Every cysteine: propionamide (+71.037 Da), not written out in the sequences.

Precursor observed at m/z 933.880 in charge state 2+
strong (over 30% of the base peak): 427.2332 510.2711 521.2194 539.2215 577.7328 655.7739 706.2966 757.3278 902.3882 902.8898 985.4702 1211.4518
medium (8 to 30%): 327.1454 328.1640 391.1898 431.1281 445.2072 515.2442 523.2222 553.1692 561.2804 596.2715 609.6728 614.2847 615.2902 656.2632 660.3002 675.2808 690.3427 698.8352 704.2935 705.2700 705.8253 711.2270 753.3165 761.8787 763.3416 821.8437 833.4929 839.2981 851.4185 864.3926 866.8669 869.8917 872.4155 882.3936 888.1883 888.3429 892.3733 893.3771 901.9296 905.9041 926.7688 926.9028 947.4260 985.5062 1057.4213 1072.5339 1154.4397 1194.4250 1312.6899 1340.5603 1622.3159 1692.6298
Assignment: (pyro)-QGWTTVGDM(ox)EGCGHYR
Reliability: 90%
Modified residues: cyclisation to pyroglutamate on the N-terminus and oxidation on M9
Chemical formula: C78H111N23O27S2
Monoisotopic mass: 1865.7461 Da
Matched intensity: 22%
Backbone bonds with an ion: 7 of 15
Protein: Misshapen-like kinase 1 (MINK1, Q8N4C8)
Explained peaks: 706.2966 = y5; 763.3416 = y6; 892.3733 = y7; 1154.4397 = y9; 577.7328 = y9²⁺; 1211.4518 = y10; 655.7739 = y11²⁺; 1692.6298 = b15; 515.2442 = y4-NH3; 1194.4250 = y10-NH3; 539.2215 = b5-H2O; 327.1454 = a3

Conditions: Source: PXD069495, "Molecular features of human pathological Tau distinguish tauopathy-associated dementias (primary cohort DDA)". The sample under study is from Homo sapiens. Experimental condition: material: cerebral cortex; clinical group: chronic traumatic encephalopathy; extract: sarkosyl-insoluble fraction. Enzyme: trypsin. Note that the instrument was timsTOF Pro.